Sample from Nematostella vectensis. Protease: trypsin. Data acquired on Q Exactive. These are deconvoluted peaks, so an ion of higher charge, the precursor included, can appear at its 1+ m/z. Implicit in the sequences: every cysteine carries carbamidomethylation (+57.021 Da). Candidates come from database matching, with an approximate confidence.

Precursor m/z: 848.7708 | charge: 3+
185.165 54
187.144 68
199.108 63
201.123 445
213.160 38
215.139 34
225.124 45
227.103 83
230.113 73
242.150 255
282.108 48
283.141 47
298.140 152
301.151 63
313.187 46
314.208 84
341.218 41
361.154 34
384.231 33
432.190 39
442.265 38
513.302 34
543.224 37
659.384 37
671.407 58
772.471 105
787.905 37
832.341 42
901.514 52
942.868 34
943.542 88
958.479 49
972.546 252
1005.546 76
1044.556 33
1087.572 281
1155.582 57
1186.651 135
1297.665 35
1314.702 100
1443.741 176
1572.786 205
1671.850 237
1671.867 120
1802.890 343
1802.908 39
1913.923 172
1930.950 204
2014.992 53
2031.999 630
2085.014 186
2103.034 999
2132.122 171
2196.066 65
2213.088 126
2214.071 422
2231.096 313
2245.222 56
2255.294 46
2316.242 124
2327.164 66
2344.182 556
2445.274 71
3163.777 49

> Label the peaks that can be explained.
659.384: y5, 772.471: y6, 901.514: y7, 972.546: y8, 1087.572: y9, 1186.651: y10, 1314.702: y11, 1443.741: y12, 1671.850: y14, 1802.890: y15, 1930.950: y16, 2031.999: y17, 2103.034: y18, 2231.096: y19, 2344.182: y20, 201.123: b2, 314.208: b3, 442.265: b4, 513.302: b5, 1297.665: y11-17, 1913.923: y16-17, 2085.014: y18-18, 2213.088: y19-18, 2214.071: y19-17, 2327.164: y20-17, 185.165: VL-28 internal, 213.160: VL internal, 230.113: TQ internal, 242.150: LQ internal, 283.141: QAT-18 internal, 301.151: QAT internal, 313.187: LQA internal, 341.218: VLQ internal, 361.154: TQM internal, 432.190: ATQM internal

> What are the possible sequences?
TVLQATQMVEEQVDAELNRLEK
Match confidence: 0.99

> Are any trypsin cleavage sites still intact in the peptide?
After R19; 1 in total.

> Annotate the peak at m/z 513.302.
m/z 513.302 corresponds to b5, i.e. the first 5 residues (TVLQA), charge 1+.